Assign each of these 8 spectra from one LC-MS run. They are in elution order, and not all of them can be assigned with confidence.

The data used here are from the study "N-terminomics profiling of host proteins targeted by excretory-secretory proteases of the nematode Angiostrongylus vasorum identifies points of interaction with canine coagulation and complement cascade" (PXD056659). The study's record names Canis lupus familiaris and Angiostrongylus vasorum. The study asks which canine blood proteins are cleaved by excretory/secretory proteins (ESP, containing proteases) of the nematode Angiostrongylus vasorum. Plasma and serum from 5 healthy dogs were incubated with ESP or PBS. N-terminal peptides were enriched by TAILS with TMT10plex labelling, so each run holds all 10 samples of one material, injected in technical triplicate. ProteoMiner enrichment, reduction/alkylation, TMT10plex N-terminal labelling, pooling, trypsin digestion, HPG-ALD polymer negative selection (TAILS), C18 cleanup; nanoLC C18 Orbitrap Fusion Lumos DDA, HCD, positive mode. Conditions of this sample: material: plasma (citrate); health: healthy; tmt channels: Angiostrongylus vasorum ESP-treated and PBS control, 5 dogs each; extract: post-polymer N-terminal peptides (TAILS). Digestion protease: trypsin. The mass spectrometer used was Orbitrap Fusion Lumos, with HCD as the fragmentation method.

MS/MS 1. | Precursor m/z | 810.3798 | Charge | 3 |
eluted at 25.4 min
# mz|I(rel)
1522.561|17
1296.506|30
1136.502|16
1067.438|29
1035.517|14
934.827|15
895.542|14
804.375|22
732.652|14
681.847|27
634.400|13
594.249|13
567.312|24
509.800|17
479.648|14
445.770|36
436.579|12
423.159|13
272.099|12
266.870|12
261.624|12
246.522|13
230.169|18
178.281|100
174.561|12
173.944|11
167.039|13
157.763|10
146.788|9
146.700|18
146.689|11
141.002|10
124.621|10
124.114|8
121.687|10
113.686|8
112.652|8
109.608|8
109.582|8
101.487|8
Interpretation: (tmt)-STK(tmt)DQDNDSTTENC(cam)AER [fair]
Fragment annotation: 230.17 tag ion | 445.77 b(4)^2+ | 509.80 b(5)^2+ | 567.31 b(6)^2+ | 681.85 b(8)^2+ | 804.38 precursor-18^3+ | 1067.44 y(9) | 1296.51 y(11) | 1522.56 y(13)-17

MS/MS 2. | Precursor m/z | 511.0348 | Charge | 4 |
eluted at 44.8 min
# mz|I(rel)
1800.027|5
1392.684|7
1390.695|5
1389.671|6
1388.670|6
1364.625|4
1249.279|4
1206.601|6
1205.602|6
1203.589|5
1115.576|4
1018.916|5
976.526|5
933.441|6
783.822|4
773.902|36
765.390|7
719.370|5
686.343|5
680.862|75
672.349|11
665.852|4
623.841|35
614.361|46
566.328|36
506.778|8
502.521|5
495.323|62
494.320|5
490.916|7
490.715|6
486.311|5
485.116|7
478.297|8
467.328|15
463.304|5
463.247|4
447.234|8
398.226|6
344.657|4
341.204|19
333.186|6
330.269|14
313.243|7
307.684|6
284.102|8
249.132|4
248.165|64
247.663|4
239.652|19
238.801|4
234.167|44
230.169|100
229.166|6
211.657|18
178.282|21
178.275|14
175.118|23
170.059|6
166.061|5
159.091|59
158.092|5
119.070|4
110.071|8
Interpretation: K(tmt)HWNDC(cam)K(tmt)PALSAR [firm]
Calculated monoisotopic mass: 2040.1093 Da | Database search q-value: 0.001
Fragment annotation: 110.07 immonium H | 158.09 y(1)-17 | 159.09 immonium W | 175.12 y(1) | 230.17 tag ion | 239.65 b(2)-17^2+ | 248.17 b(2)^2+ | 307.68 y(6)^2+ | 330.27 a(1) | 333.19 y(3) | 341.20 b(3)^2+ | 398.23 b(4)^2+ | 467.33 a(2) | 478.30 b(2)-17 | 486.31 y(7)^2+ | 495.32 b(2) | 506.78 precursor-17^4+ | 566.33 y(8)^2+ | 614.36 y(6) | 623.84 y(9)^2+ | 672.35 y(10)-17^2+ | 680.86 y(10)^2+ | 765.39 y(11)-17^2+ | 773.90 y(11)^2+

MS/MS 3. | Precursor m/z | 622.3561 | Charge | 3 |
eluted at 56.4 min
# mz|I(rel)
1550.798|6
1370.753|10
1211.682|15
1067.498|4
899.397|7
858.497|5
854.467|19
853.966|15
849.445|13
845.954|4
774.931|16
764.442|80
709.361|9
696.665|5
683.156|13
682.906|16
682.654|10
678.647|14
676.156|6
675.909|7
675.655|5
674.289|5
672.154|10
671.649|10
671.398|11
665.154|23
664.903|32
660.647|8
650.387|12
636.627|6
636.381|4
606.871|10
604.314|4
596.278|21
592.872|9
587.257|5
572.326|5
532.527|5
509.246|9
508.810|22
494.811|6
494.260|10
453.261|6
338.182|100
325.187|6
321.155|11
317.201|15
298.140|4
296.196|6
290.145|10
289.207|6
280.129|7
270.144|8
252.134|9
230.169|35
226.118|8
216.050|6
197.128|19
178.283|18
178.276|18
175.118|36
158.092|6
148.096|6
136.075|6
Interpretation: (tmt)-SPASSK(tmt)PVSIDYR [firm]
Calculated monoisotopic mass: 1864.0460 Da | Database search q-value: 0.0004
Fragment annotation: 136.08 immonium Y | 158.09 y(1)-17 | 175.12 y(1) | 230.17 tag ion | 289.21 a(1) | 317.20 b(1) | 321.16 y(2)-17 | 338.18 y(2) | 508.81 b(6)^2+ | 572.33 b(4) | 606.87 b(8)^2+ | 650.39 b(9)^2+ | 764.44 b(11)^2+ | 774.93 y(12)^2+ | 849.45 y(7)

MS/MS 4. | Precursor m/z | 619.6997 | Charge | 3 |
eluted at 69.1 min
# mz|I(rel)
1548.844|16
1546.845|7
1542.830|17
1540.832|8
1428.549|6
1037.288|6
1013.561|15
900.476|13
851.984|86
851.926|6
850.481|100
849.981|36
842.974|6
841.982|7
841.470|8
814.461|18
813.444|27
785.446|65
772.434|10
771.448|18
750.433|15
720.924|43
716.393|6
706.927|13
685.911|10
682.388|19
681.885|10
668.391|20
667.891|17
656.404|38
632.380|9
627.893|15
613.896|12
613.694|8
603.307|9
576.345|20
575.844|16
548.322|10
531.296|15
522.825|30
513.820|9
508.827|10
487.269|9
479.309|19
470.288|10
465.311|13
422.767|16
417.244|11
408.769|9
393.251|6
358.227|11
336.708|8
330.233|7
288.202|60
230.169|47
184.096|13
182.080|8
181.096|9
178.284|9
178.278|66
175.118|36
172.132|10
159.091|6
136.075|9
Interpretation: (tmt)-QEK(tmt)LSPLGEELR [firm]
Calculated monoisotopic mass: 1856.0773 Da | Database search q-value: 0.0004 | From protein: Apolipoprotein A-I (APOA1, A0A8C0Q1U9)
Fragment annotation: 175.12 y(1) | 230.17 tag ion | 288.20 y(2) | 330.23 a(1) | 358.23 b(1) | 417.24 y(3) | 422.77 b(3)^2+ | 479.31 b(4)^2+ | 487.27 b(2) | 513.82 b(5)-18^2+ | 522.83 b(5)^2+ | 603.31 y(5) | 613.69 precursor-18^3+ | 627.89 b(7)^2+ | 656.40 b(8)^2+ | 685.91 y(10)^2+ | 716.39 y(6) | 720.92 b(9)^2+ | 750.43 y(11)^2+ | 785.45 b(10)^2+ | 813.44 y(7) | 841.98 b(11)^2+ | 900.48 y(8) | 1013.56 y(9)

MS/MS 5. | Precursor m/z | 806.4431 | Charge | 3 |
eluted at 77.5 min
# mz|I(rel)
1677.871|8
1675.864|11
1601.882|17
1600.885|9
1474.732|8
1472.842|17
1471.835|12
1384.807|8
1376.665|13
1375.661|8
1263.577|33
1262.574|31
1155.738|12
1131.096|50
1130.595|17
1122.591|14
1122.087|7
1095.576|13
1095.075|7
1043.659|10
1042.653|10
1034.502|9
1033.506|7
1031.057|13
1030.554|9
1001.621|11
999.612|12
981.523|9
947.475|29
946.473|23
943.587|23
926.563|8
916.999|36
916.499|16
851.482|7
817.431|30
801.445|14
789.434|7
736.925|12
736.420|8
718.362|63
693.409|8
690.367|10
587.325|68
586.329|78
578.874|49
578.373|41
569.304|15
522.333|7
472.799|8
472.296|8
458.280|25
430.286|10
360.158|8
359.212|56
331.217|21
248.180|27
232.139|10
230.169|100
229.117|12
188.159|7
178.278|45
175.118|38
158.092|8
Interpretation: (tmt)-EVQ(deam)MVESGGDLVK(tmt)PGGSLR [firm]
Calculated monoisotopic mass: 2416.3038 Da | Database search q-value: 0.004
Fragment annotation: 158.09 y(1)-17 | 175.12 y(1) | 229.12 int. VQ(deam) | 230.17 tag ion | 331.22 a(1) | 359.21 b(1) | 360.16 int. VQ(deam)M | 430.29 a(2) | 458.28 b(2) | 472.30 y(7)^2+ | 472.80 y(7)^2+ M+1 | 578.37 y(9)^2+ | 578.87 y(9)^2+ M+1 | 586.33 y(6) | 587.33 b(3) | 690.37 a(4) | 718.36 b(4) | 736.42 y(13)^2+ | 736.93 y(13)^2+ M+1 | 789.43 a(5) | 817.43 b(5) | 916.50 b(13)^2+ | 926.56 y(7)-17 | 943.59 y(7) | 946.47 b(6) | 1033.51 b(7) | 1042.65 y(8) | 1043.66 y(8) M+1 | 1155.74 y(9) | 1262.57 b(10) | 1263.58 b(10) M+1 | 1375.66 b(11) | 1384.81 y(12) | 1471.84 y(13) | 1472.84 y(13) M+1 | 1474.73 b(12) | 1600.89 y(14) | 1601.88 y(14) M+1

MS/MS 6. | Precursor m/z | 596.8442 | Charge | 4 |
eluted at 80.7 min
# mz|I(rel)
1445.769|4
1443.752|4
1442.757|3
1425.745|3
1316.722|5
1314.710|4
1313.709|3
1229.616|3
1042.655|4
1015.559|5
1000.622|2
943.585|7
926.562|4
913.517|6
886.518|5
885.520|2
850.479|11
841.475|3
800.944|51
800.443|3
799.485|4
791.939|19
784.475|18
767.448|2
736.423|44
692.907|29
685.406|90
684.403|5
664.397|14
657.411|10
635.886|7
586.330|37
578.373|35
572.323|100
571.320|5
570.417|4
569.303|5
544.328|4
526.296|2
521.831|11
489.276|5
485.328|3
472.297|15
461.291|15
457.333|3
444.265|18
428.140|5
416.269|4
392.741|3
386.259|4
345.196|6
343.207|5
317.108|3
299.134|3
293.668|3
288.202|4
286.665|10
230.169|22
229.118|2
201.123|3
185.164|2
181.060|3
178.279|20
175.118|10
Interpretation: (tmt)-EVNLVESGGDLVK(tmt)PGGSLR [fair]
Fragment annotation: 175.12 y(1) | 201.12 int. SL | 229.12 int. VE | 230.17 tag ion | 288.20 y(2) | 293.67 y(6)^2+ | 299.13 int. PGGS | 317.11 int. SGGD | 457.33 int. VK(tmt) | 472.30 y(7)^2+ | 489.28 y(5) | 521.83 y(8)^2+ | 544.33 a(3) | 569.30 y(6)-17 | 570.42 int. LVK(tmt) | 572.32 b(3) | 578.37 y(9)^2+ | 586.33 y(6) | 635.89 y(10)^2+ | 657.41 a(4) | 664.40 y(11)^2+ | 685.41 b(4) | 692.91 y(12)^2+ | 736.42 y(13)^2+ | 767.45 b(5)-17 | 784.48 b(5) | 791.94 y(14)-18^2+ | 800.94 y(14)^2+ | 841.48 y(15)-18^2+ | 850.48 y(15)^2+ | 885.52 a(6) | 913.52 b(6) | 926.56 y(7)-17 | 943.59 y(7) | 1042.66 y(8) | 1229.62 b(10)

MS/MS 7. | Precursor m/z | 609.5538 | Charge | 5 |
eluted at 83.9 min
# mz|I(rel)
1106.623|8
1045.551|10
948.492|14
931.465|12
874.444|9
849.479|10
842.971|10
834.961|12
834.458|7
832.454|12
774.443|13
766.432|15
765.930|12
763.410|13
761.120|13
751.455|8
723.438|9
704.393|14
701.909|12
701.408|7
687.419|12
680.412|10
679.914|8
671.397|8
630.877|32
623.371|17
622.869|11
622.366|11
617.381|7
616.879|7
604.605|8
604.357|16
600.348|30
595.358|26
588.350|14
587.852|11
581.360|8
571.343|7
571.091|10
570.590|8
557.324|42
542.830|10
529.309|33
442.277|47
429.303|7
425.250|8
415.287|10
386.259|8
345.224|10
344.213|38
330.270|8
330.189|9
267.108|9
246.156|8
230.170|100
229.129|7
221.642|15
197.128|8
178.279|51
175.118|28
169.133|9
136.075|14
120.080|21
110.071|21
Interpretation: (tmt)-NVNFQK(tmt)AVHEK(tmt)LGQYASPVAR [fair]
Fragment annotation: 110.07 immonium H | 120.08 immonium F | 136.08 immonium Y | 169.13 int. PV-28 | 175.12 y(1) | 197.13 int. PV | 221.64 y(4)^2+ | 229.13 y(2)-17 | 230.17 tag ion | 246.16 y(2) | 267.11 int. HE | 344.21 b(1) | 345.22 y(3) | 415.29 a(2) | 425.25 y(4)-17 | 429.30 int. K(tmt)A | 442.28 y(4) | 529.31 y(5) | 557.32 b(3) | 595.36 b(6)^2+ | 600.35 y(6) | 622.37 b(7)-17^2+ | 622.87 b(7)-17^2+ M+1 | 623.37 b(7)-17^2+ M+2 | 630.88 b(7)^2+ | 680.41 b(8)^2+ | 701.41 y(11)-17^2+ | 704.39 b(4) | 723.44 int. VHEK(tmt) | 761.12 b(14)^3+ | 763.41 y(7) | 765.93 y(12)-17^2+ | 766.43 y(12)-17^2+ M+1 | 774.44 y(12)^2+ | 832.45 b(5) | 834.46 y(13)-17^2+ | 834.96 y(13)-17^2+ M+1 | 842.97 y(13)^2+ | 874.44 y(8)-17 | 931.47 y(9)-17 | 948.49 y(9)

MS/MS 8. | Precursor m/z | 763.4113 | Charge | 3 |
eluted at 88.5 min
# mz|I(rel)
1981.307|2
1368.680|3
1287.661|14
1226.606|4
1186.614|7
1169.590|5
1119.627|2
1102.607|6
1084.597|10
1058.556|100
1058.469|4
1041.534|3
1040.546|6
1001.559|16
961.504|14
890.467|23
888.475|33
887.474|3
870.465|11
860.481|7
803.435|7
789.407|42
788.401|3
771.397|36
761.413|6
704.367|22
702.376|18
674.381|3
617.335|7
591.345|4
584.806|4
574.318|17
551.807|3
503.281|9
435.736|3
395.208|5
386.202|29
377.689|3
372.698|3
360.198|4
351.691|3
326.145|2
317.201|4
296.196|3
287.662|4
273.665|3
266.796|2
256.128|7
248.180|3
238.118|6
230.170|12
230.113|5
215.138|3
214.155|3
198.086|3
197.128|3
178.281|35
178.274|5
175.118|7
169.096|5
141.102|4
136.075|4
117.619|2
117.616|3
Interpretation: (tmt)-SWAQSVLTQPASVSGSLGQR [firm]
Calculated monoisotopic mass: 2287.2123 Da | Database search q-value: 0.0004
Fragment annotation: 141.10 int. PA-28 | 169.10 int. PA | 175.12 y(1) | 197.13 int. LT-18 | 215.14 int. LT | 230.11 int. TQ | 230.17 tag ion | 238.12 int. PAS-18 | 256.13 int. PAS | 317.20 b(1) | 360.20 y(3) | 386.20 int. AQSV | 503.28 b(2) | 574.32 b(3) | 584.81 y(12)-18^2+ | 617.34 y(6) | 674.38 a(4) | 702.38 b(4) | 704.37 y(7) | 761.41 a(5) | 771.40 b(5)-18 | 789.41 b(5) | 803.44 y(8) | 860.48 a(6) | 870.47 b(6)-18 | 888.48 b(6) | 890.47 y(9) | 961.50 y(10) | 1001.56 b(7) | 1040.55 y(11)-18 | 1041.53 y(11)-17 | 1058.56 y(11) | 1084.60 b(8)-18 | 1102.61 b(8) | 1169.59 y(12)-17 | 1186.61 y(12) | 1287.66 y(13)